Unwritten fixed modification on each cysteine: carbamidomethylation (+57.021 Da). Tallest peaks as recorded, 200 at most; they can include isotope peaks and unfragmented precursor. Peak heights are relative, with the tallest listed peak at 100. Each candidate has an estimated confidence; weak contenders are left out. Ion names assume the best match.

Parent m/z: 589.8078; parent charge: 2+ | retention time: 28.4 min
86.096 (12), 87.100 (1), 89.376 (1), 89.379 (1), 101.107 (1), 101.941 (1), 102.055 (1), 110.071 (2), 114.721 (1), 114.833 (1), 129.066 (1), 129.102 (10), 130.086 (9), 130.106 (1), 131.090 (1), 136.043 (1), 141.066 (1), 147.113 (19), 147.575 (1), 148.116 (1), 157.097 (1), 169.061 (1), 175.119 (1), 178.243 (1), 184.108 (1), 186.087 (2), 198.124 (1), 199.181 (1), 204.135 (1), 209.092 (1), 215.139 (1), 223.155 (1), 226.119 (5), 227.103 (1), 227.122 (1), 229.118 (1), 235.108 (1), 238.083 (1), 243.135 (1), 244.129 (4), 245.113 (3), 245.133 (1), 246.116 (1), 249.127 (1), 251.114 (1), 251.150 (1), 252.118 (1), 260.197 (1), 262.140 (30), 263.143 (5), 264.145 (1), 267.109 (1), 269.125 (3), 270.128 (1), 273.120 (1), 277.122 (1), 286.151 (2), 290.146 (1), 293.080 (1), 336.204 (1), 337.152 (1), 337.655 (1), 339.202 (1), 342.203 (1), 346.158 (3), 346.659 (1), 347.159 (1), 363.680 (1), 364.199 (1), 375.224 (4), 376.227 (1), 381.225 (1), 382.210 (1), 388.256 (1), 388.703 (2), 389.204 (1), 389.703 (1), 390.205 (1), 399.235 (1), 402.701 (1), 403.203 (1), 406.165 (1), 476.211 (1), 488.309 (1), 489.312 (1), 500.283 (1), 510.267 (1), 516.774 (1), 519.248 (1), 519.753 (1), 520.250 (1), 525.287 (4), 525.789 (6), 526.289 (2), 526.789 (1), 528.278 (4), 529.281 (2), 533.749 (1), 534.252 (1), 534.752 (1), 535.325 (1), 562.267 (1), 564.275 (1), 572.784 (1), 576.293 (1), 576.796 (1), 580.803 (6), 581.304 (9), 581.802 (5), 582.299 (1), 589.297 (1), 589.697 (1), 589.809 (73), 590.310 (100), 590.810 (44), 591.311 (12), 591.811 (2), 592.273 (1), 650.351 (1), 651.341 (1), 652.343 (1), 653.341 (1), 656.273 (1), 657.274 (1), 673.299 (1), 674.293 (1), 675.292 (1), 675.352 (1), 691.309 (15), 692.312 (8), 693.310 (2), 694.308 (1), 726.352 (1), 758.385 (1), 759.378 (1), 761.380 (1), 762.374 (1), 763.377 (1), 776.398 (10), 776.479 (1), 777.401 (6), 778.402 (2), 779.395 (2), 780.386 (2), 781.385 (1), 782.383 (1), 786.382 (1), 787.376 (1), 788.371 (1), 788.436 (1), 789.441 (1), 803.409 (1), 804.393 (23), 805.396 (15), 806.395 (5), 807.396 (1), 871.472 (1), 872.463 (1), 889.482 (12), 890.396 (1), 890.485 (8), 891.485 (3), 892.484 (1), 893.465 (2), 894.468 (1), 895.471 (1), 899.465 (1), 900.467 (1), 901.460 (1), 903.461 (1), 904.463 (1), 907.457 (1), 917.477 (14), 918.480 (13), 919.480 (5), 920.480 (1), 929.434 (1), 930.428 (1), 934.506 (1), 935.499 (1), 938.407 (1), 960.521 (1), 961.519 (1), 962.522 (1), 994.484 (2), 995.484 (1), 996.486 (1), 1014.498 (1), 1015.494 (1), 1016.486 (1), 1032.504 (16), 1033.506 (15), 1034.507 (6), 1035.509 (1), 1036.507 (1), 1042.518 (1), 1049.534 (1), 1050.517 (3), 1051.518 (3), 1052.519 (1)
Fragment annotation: 147.113 = y1, 262.140 = y2, 375.224 = y3, 488.309 = y4, 651.341 = y5, 780.386 = y6, 893.465 = y7, 525.287 = y8(2+), 286.151 = b2, 399.235 = b3, 528.278 = b4, 691.309 = b5, 346.158 = b5(2+), 804.393 = b6, 402.701 = b6(2+), 917.477 = b7, 1032.504 = b8, 129.102 = y1-H2O, 130.086 = y1-NH3, 244.129 = y2-H2O, 245.113 = y2-NH3, 762.374 = y6-H2O, 516.774 = y8-NH3(2+), 269.125 = b2-NH3, 381.225 = b3-H2O, 382.210 = b3-NH3, 510.267 = b4-H2O, 673.299 = b5-H2O, 337.152 = b5-H2O(2+), 786.382 = b6-H2O, 899.465 = b7-H2O, 1014.498 = b8-H2O, 102.055 = a1, 500.283 = a4, 776.398 = a6, 889.482 = a7, 580.803 = p-H2O(2+), 589.809 = p(2+), 215.139 = IE-CO internal, 229.118 = ID internal, 243.135 = IE internal, 249.127 = M[Dioxidation]L-CO internal, 277.122 = M[Dioxidation]L internal, 293.080 = EM[Dioxidation] internal, 342.203 = LID internal, 390.205 = M[Dioxidation]LI internal, 406.165 = IEM[Dioxidation] internal, 519.248 = IEM[Dioxidation]L internal, 562.267 = RIEM[Dioxidation] internal, 86.096 = imm L/I, 101.107 = imm K, 87.100 = imm L/I 13C, 130.106 = y1-H2O 13C, 131.090 = y1-NH3 13C, 148.116 = y1 13C, 245.133 = y2-H2O 13C, 246.116 = y2-NH3 13C, 263.143 = y2 13C, 264.145 = y2 13C2, 270.128 = b2-NH3 13C, 337.655 = b5-H2O(2+) 13C, 346.659 = b5(2+) 13C, 347.159 = b5(2+) 13C2, 376.227 = y3 13C, 489.312 = y4 13C, 529.281 = b4 13C, 590.310 = p(2+) 13C, 590.810 = p(2+) 13C2, 591.311 = p(2+) 13C3, 652.343 = y5 13C, 653.341 = y5 13C2, 692.312 = b5 13C, 693.310 = b5 13C2, 694.308 = b5 13C3, 763.377 = y6-H2O 13C, 777.401 = a6 13C, 778.402 = a6 13C2, 781.385 = y6 13C, 782.383 = y6 13C2, 805.396 = b6 13C, 806.395 = b6 13C2, 807.396 = b6 13C3, 890.485 = a7 13C, 891.485 = a7 13C2, 892.484 = a7 13C3, 894.468 = y7 13C, 895.471 = y7 13C2, 900.467 = b7-H2O 13C, 918.480 = b7 13C, 919.480 = b7 13C2, 920.480 = b7 13C3, 1015.494 = b8-H2O 13C, 1033.506 = b8 13C, 1034.507 = b8 13C2, 1035.509 = b8 13C3
Leading candidate: ERIEM[Dioxidation]LIDK
Estimated confidence: 0.90
Elemental formula: C49H87N13O18S
Precursor mass error: -0.2 ppm
Bond coverage: 8 of 8
Stretches of unproven order: none

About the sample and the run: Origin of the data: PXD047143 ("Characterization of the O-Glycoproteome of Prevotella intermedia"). Organism: Prevotella intermedia ATCC 25611 = DSM 20706. Digestion protease: trypsin. Spectra from Orbitrap Fusion Lumos, fragmentation method HCD.